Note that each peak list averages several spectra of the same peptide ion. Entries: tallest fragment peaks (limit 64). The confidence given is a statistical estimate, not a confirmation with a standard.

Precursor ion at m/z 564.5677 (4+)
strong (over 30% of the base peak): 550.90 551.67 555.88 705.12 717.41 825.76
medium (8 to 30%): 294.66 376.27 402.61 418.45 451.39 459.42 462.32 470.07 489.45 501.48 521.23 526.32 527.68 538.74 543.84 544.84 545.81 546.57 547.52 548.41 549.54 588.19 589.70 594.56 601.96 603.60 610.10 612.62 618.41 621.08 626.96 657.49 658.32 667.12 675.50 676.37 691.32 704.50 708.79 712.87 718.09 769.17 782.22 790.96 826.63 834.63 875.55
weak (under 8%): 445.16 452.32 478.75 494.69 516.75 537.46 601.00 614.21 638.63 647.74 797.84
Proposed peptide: [+304.2054]-AIVSFTNVSDELSHK[+304.2054]
P(correct): 99%
Could also be: n/a
PTMs: an iTRAQ 8-plex tag on the N-terminus and an iTRAQ 8-plex tag on K15
Matched intensity: 25%
From protein: Long chain acyl-CoA synthetase 1 (LACS1, O22898)
Position in protein: 175-189
Species: Arabidopsis thaliana
Residues whose order the peaks leave open: I2-F5, V8-S9, D10-H14
Ion assignments:
m/z 376.27: b1+
m/z 445.16: y9+++
m/z 451.39: y1+
m/z 452.32: y1+ iso1
m/z 478.75: y10+++
m/z 516.75: y6++
m/z 588.19: y2+ or b3+
m/z 601.00: y8-H2O++
m/z 610.10: y8++
m/z 612.62: b9++
m/z 667.12: y9++
m/z 675.50: y3+ or b4+
m/z 717.41: y10++
m/z 790.96: y11++ or b12++
m/z 834.63: y12++ or b13++

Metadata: The sample analysed here came from Arabidopsis thaliana. Ions fragmented via CID. Fragments were measured at unit resolution, so match them within 0.5 m/z.